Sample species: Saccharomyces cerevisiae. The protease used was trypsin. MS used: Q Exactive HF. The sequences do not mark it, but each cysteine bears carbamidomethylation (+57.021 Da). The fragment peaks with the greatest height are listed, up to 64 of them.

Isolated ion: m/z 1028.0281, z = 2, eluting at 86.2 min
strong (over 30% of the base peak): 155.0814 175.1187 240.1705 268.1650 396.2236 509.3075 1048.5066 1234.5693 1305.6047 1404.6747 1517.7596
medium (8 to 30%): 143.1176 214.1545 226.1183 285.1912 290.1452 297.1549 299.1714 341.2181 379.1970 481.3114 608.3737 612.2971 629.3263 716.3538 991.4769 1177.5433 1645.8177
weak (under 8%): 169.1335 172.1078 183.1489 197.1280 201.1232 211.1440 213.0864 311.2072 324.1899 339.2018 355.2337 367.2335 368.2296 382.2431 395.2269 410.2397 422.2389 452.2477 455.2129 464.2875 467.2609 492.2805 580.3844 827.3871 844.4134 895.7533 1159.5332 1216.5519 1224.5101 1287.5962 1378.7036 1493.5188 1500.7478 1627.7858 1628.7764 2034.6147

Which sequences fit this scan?
AAPGIQLVAGEGFQSPLEDR
Probability correct: 0.99
Other possibilities: none

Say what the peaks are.
155.08: int. PG; 175.12: y1; 183.15: int. PL-CO; 211.14: int. PL; 226.12: int. APG; 268.17: int. PGI; 290.15: y2; 297.15: b4; 299.17: int. GIQ; 339.20: int. APGI; 341.22: int. QLV; 355.23: int. IQL; 382.24: a5; 396.22: int. PGIQ; 410.24: b5; 455.21: int. PLED; 509.31: int. PGIQL; 608.37: int. PGIQLV; 612.30: y5-NH3; 629.33: y5; 716.35: y6; 827.39: y7-NH3; 844.41: y7; 991.48: y8; 1048.51: y9; 1159.53: y10-H2O; 1177.54: y10; 1216.55: y11-H2O; 1234.57: y11; 1287.60: y12-H2O; 1305.60: y12; 1404.67: y13; 1517.76: y14; 1628.78: y15-NH3; 1645.82: y15

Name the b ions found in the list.
b4 and b5.

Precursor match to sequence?
The calculated m/z is 1028.0289, so the error is -0.8 ppm.

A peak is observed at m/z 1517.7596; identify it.
The signal at m/z 1517.7596 is annotated y14: the last 14 residues (LVAGEGFQSPLEDR), charge 1+.

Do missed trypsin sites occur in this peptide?
No, none.